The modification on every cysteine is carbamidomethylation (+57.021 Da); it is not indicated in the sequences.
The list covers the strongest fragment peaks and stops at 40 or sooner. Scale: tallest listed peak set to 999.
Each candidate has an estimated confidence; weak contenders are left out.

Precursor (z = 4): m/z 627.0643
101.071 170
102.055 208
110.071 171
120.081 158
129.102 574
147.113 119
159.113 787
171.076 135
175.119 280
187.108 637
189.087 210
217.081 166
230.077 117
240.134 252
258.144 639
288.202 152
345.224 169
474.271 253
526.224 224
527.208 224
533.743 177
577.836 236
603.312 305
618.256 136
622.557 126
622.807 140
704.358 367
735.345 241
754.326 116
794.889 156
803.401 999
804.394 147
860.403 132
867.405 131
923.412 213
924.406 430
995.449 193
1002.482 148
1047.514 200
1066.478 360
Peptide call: QSVNDVEKPPNHLNQTTEEVAR
Conf.: good
Runners-up: none
Modified residues: none | Explained intensity: 39% | Bonds covered: 7 of 21 | From protein: UDENN domain-containing protein (AXG93_223s1180, A0A176W741) | Protein positions: 5-26 | Protein's organism: Marchantia polymorpha | Precursor neutral mass: 2504.228 Da
Identified fragments:
101.071 170 a1
102.055 208 immonium E
110.071 171 immonium H
120.081 158 ?
129.102 574 ?
147.113 119 ?
159.113 787 ?
171.076 135 ?
175.119 280 y1
187.108 637 ?
189.087 210 ?
217.081 166 ?
230.077 117 ?
240.134 252 ?
258.144 639 ?
288.202 152 ?
345.224 169 y3
474.271 253 y4
526.224 224 b5-18
527.208 224 b5-17
533.743 177 ?
577.836 236 ?
603.312 305 y5
618.256 136 ?
622.557 126 parent-18^4
622.807 140 parent-17^4
704.358 367 y6
735.345 241 ?
754.326 116 b7-18
794.889 156 y14-17^2
803.401 999 y14^2
804.394 147 ?
860.403 132 ?
867.405 131 ?
923.412 213 ?
924.406 430 ?
995.449 193 ?
1002.482 148 ?
1047.514 200 y9
1066.478 360 ?

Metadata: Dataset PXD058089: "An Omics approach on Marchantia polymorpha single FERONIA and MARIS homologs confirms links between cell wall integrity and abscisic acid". The biological source of the sample is Marchantia polymorpha. Recorded for this sample: run type: fraction series; material: thallus with rhizoids; pooled conditions: Tak-1, Tak-2, Mpfer-1, Mpmri-1; extract: strong cation exchange fractionation; fraction: SCX fraction 7. The enzyme used for digestion was trypsin. Acquired on Q Exactive Plus with HCD.